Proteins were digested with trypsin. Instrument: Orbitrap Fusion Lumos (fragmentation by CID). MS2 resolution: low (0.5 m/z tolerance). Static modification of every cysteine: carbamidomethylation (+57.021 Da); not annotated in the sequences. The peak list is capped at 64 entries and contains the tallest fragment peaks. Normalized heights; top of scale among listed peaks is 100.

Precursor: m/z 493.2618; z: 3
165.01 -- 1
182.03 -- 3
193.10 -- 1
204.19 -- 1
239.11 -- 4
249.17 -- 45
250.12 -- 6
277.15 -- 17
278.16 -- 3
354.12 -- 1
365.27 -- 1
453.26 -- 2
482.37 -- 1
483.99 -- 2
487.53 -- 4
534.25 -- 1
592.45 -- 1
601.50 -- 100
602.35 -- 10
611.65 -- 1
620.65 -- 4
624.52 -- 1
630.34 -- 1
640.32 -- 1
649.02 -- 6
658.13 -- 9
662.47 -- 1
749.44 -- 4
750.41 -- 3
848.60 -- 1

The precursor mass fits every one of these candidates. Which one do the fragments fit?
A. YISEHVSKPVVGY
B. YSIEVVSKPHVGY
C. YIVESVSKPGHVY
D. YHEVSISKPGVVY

A; YISEHVSKPVVGY.

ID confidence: 0.99
Matched peaks: 601.50 y11++, 249.17 a2+, 277.15 b2+, 658.13 y12++, 749.44 y7+, 620.65 b11++, 239.11 y2+, 487.53 prec-H2O+++, 182.03 y1+, 750.41 y7+ M+1